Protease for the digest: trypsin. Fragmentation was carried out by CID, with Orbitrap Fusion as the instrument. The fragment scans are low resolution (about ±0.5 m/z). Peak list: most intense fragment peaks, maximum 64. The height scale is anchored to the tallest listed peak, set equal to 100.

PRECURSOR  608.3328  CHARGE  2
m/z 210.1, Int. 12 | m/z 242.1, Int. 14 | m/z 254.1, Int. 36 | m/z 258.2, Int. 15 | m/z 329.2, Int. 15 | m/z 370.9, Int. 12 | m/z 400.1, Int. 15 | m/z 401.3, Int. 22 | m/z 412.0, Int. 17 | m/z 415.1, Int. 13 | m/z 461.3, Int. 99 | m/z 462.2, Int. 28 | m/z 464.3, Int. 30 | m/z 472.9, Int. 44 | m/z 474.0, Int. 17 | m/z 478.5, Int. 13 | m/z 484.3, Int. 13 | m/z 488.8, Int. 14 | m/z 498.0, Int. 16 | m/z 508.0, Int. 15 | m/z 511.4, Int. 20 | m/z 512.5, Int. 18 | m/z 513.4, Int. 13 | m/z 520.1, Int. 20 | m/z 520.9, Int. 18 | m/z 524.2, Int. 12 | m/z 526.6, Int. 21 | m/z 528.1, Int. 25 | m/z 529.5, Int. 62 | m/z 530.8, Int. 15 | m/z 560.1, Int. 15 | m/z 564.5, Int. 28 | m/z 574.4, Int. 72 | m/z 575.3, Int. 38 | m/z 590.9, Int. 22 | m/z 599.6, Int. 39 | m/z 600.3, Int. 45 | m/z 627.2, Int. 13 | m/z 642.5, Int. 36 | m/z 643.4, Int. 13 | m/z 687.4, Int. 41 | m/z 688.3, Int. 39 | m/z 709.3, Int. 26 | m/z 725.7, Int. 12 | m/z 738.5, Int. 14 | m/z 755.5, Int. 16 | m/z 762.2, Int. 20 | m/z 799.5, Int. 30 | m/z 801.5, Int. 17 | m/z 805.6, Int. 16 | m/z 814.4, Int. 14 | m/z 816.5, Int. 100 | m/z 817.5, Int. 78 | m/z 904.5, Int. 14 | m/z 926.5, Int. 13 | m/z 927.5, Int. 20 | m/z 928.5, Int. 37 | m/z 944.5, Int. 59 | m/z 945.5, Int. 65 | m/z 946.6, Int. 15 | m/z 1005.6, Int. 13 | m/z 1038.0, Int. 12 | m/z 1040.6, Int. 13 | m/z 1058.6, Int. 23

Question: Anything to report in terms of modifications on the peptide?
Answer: No modification to report.

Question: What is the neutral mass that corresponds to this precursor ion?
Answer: 1214.651 Da, the result of (m/z minus 1.00728) times 2.

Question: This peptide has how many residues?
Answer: Residues: 11.

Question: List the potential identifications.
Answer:
1. ASLQELLGQEK (confidence 0.99)

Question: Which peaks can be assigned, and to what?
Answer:
b3-H2O+ 254.1
y2-H2O+ 258.2
y4+ 461.3
y4+ 13C 462.2
y8++ 472.9
b5-H2O+ 511.4
y9++ 529.5
y5+ 574.4
p-H2O++ 599.6
b6+ 642.5
b6+ 13C 643.4
y6+ 687.4
b7-NH3+ 738.5
b7+ 755.5
y7-NH3+ 799.5
y7+ 816.5
y8-NH3+ 927.5
y8+ 944.5
y9-NH3+ 1040.6

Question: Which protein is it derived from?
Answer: Histone-lysine N-methyltransferase, H3 lysine-79 specific (DOT1L, Q8TEK3), residues 509 to 519.

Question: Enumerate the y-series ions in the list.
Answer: y4, y5, y6, y7, y8 and y9.